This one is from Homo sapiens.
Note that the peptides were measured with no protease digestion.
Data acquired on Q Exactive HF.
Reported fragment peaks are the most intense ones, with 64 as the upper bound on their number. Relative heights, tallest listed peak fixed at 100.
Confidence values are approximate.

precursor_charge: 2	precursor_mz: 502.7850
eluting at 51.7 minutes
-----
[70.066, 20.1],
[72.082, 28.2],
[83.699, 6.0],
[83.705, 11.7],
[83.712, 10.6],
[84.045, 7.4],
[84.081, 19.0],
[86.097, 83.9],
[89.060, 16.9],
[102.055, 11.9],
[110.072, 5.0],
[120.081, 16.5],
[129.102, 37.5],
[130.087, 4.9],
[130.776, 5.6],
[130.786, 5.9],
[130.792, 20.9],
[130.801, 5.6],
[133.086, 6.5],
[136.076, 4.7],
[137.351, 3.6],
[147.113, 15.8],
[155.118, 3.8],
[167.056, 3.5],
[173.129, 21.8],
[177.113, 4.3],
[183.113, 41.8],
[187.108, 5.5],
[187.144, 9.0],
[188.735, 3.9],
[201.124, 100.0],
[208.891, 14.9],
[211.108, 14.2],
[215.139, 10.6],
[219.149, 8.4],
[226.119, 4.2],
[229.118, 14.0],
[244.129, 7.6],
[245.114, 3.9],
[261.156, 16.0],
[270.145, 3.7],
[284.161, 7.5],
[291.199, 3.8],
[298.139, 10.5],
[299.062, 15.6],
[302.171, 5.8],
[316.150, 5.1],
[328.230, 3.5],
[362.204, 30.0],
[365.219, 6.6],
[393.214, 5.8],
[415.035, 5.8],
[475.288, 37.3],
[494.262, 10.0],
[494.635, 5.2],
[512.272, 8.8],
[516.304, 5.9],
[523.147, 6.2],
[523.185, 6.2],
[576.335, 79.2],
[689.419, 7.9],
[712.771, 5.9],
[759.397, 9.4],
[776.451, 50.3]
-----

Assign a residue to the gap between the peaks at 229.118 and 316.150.
It works out to 87.032, which fits serine (S) (residue mass 87.032).

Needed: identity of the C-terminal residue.
K (lysine).

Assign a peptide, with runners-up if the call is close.
EVSLTLTNK, very high

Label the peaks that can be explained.
72.08 -> immonium V | 84.05 -> immonium E-H2O | 84.08 -> immonium K-NH3 | 86.10 -> immonium L/I | 102.06 -> a(1) | 129.10 -> y(1)-H2O | 130.09 -> y(1)-NH3 | 147.11 -> y(1) | 187.11 -> internal VS | 187.14 -> internal LT-CO | 201.12 -> a(2) | 211.11 -> b(2)-H2O | 215.14 -> internal LT | 229.12 -> b(2) | 244.13 -> y(2)-NH3 | 261.16 -> y(2) | 284.16 -> internal SLT-H2O | 298.14 -> b(3)-H2O | 302.17 -> internal SLT | 316.15 -> b(3) | 362.20 -> y(3) | 475.29 -> y(4) | 512.27 -> b(5)-H2O | 576.34 -> y(5) | 689.42 -> y(6) | 776.45 -> y(7)

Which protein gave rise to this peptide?
Ras GTPase-activating-like protein IQGAP1 (IQGAP1, P46940), residues 1360 to 1368 (shared; other genes: 1).

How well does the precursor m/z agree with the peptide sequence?
Using the theoretical m/z of 502.7848, one obtains an error of +0.5 ppm.